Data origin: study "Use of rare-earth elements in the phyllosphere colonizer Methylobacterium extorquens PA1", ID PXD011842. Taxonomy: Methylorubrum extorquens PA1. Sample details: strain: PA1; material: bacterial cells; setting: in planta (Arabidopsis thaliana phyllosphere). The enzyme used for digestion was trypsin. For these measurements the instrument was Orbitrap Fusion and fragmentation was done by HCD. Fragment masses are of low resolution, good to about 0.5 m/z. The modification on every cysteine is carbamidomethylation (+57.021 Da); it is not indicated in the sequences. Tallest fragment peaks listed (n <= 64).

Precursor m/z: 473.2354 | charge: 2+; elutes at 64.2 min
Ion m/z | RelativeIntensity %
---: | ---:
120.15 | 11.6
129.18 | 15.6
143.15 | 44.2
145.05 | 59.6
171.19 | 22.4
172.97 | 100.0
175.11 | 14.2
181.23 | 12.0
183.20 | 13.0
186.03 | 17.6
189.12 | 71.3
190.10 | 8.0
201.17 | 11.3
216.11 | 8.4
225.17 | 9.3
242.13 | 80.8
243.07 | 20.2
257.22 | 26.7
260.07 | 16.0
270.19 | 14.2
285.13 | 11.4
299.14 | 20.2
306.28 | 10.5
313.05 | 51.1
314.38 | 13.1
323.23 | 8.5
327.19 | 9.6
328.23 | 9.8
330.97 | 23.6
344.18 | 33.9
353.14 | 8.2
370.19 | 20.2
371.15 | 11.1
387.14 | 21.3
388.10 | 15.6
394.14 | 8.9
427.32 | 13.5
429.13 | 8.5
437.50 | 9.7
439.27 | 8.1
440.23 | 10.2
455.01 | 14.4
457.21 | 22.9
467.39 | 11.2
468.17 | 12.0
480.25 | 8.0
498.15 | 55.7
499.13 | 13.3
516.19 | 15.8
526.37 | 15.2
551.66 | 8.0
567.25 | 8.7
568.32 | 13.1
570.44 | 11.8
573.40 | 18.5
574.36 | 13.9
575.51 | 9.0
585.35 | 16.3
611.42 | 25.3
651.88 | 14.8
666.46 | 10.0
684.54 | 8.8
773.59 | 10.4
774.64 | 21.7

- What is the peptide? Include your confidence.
  * (carb)-ESAGQLQVA, probability 90%

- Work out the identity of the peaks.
  189.12: y2+, 172.97: b1+, 260.07: b2+, 330.97: b3+, 516.19: b5+, 299.14: y3-H2O+, 242.13: b2-H2O+, 313.05: b3-H2O+, 498.15: b5-H2O+, 145.05: a1+

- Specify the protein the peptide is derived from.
  Cold-shock DNA-binding domain protein (TK0001_4950, A0A2N9AW19), residues 188 to 196 (other genes whose proteins hold it: 1).

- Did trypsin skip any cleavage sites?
  No, none.

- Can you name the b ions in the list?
  b1, b2, b3 and b5.